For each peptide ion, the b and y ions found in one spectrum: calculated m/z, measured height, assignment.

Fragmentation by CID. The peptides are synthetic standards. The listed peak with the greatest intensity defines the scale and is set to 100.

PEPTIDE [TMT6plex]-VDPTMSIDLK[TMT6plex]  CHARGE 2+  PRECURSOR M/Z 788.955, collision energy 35
329.239	9	b1
376.276	17	y1
444.266	80	b2
489.360	60	y2
604.387	9	y3
624.839	1	y9 2+
642.366	3	b4
717.471	4	y4
773.406	10	b5
804.503	7	y5
860.439	4	b6
935.543	5	y6
973.523	3	b7
1036.591	2	y7
1088.550	52	b8
1133.644	100	y8
1201.634	7	b9
1248.671	14	y9

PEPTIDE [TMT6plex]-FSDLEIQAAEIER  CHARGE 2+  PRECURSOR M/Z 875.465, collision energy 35
377.239	11	b1
417.246	11	y3
464.271	8	b2
465.256	1	y8 2+
546.288	3	y4
579.298	93	b3
617.325	6	y5
688.362	11	y6
692.382	13	b4
816.421	11	y7
821.424	53	b5
929.505	37	y8
934.508	24	b6
1058.548	17	y9
1062.567	21	b7
1133.604	14	b8
1171.632	100	y10
1204.641	11	b9
1286.659	10	y11
1333.684	19	b10
1373.691	26	y12
1446.768	5	b11
1575.810	14	b12

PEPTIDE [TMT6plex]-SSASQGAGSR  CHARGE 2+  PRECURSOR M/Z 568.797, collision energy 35
175.119	22	y1
224.119	1	y5 2+
262.151	2	y2
317.202	22	b1
319.172	7	y3
331.664	5	y7 2+
367.183	1	y8 2+
390.210	4	y4
404.234	31	b2
410.699	4	y9 2+
447.231	33	y5
475.271	59	b3
562.303	30	b4
575.290	3	y6
662.322	57	y7
690.362	58	b5
733.359	48	y8
747.383	61	b6
818.421	100	b7
820.391	80	y9
875.442	45	b8
962.474	65	b9

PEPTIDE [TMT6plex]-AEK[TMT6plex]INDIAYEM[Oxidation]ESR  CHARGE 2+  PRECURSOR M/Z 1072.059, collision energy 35
857.438	12	y12 2+
1014.635	62	b5
1129.662	100	b6
1605.889	12	b10

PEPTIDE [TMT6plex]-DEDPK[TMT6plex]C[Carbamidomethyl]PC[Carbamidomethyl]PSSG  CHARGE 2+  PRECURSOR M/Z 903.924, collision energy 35
345.197	8	b1
347.156	3	y4
474.240	10	b2
589.267	100	b3
602.308	6	b6 2+
604.240	3	y6
650.834	1	b7 2+
686.319	2	b4
730.849	19	b8 2+
731.829	7	y11 2+
764.270	3	y7
779.376	2	b9 2+
822.892	10	b10 2+
866.408	6	b11 2+
1043.577	5	b5
1121.528	1	y8
1203.608	3	b6
1218.581	90	y9
1333.608	3	y10
1460.691	1	b8
1462.650	3	y11

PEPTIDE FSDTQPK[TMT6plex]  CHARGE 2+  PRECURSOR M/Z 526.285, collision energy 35
350.135	2	b3
376.276	4	y1
451.182	7	b4
473.328	100	y2
579.241	38	b5
601.387	6	y3
702.435	2	y4

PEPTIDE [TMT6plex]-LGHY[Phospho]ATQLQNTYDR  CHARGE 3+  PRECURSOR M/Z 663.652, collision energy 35
269.171	3	b3 2+
290.146	4	y2
343.254	5	b1
390.686	28	b4 2+
398.683	1	y6 2+
400.276	6	b2
426.204	40	b5 2+
453.209	10	y3
455.225	9	y7 2+
476.728	21	b6 2+
519.254	7	y8 2+
537.335	21	b3
540.758	100	b7 2+
554.257	19	y4
569.778	7	y9 2+
597.299	56	b8 2+
605.297	4	y10 2+
668.300	10	y5
718.350	20	b10 2+
726.811	3	y11 2+
768.874	7	b11 2+
780.364	14	b4
795.341	3	y12 2+
796.358	51	y6
823.852	4	y13 2+
850.406	2	b12 2+
851.401	13	b5
907.919	14	b13 2+
909.442	50	y7
952.449	10	b6
1037.501	11	y8
1080.508	7	b7
1138.549	9	y9
1193.592	5	b8
1209.586	3	y10

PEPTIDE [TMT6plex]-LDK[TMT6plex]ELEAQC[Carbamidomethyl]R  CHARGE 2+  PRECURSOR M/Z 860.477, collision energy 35
335.150	3	y2
343.254	5	b1
458.281	34	b2
463.208	2	y3
529.337	2	b5 2+
534.245	54	y4
593.858	8	b6 2+
629.376	2	b7 2+
631.840	100	y8 2+
663.288	7	y5
689.353	12	y9 2+
693.406	10	b8 2+
773.421	12	b9 2+
776.372	27	y6
815.539	25	b3
905.415	7	y7
944.582	22	b4
1057.666	9	b5
1186.708	45	b6
1257.745	7	b7
1262.672	40	y8
1377.699	7	y9
1385.804	7	b8
1545.835	10	b9

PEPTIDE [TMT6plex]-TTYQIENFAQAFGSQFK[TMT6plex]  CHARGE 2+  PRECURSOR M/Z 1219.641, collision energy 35
376.276	17	y1
432.266	10	b2
523.344	27	y2
571.314	4	y8 2+
595.329	24	b3
651.403	17	y3
680.367	2	y10 2+
723.387	93	b4
737.388	3	y11 2+
738.435	23	y4
795.456	82	y5
836.472	59	b5
922.481	1	y14 2+
942.525	100	y6
965.514	81	b6
1004.012	1	y15 2+
1013.562	98	y7
1054.536	4	y16 2+
1079.557	65	b7
1141.620	56	y8
1212.657	2	y9
1226.625	32	b8
1297.663	46	b9
1359.726	38	y10
1425.721	58	b10
1473.769	56	y11
1496.758	52	b11
1602.811	47	y12
1643.827	32	b12
1700.848	9	b13
1715.895	26	y13
1787.880	5	b14
1843.954	9	y14
1915.939	6	b15

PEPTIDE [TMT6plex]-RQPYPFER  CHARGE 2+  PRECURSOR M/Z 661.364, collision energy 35
304.162	3	y2
386.271	42	b1
387.727	8	b4 2+
436.253	5	b5 2+
451.230	2	y3
509.787	10	b6 2+
514.330	19	b2
548.283	18	y4
574.309	52	b7 2+
611.383	3	b3
711.346	3	y5
774.446	18	b4
808.399	54	y6
871.499	1	b5
936.457	38	y7
1018.567	9	b6
1147.610	100	b7

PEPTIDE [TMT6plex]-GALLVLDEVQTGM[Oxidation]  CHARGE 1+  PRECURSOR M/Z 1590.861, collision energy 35
471.313	9	b3
584.397	25	b4
683.465	40	b5
796.549	28	b6
911.576	100	b7
1040.619	74	b8
1139.687	92	b9
1267.746	78	b10
1368.794	43	b11
1425.815	23	b12